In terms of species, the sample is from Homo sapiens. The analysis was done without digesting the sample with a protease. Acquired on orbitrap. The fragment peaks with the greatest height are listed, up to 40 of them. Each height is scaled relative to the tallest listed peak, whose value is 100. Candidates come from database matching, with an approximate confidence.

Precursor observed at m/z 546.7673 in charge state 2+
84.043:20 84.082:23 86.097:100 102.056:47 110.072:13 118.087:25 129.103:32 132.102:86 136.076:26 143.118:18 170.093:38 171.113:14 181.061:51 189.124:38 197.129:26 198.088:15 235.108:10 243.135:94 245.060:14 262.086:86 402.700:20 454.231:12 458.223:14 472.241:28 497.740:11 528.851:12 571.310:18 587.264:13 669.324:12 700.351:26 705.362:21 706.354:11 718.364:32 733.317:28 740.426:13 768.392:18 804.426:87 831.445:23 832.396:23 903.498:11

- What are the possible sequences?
  NM[Oxidation]IDKDVEL
ID confidence: 0.99
Could also be: none

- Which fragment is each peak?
  84.043 -> Imm-E-H2O; 84.082 -> Imm-K-NH3; 86.097 -> Imm-L/I; 102.056 -> Imm-E; 132.102 -> y1; 198.088 -> b2-CH4SO; 243.135 -> y2-H2O; 245.060 -> b2-NH3; 262.086 -> b2; 458.223 -> DKDV internal; 472.241 -> IDKD internal; 669.324 -> b6-CH4SO; 700.351 -> y6-H2O; 718.364 -> y6; 733.317 -> b6; 768.392 -> b7-CH4SO; 831.445 -> y7; 832.396 -> b7

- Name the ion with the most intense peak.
  What appears at m/z 86.097 is Imm-L/I, namely the immonium ion of leucine or isoleucine.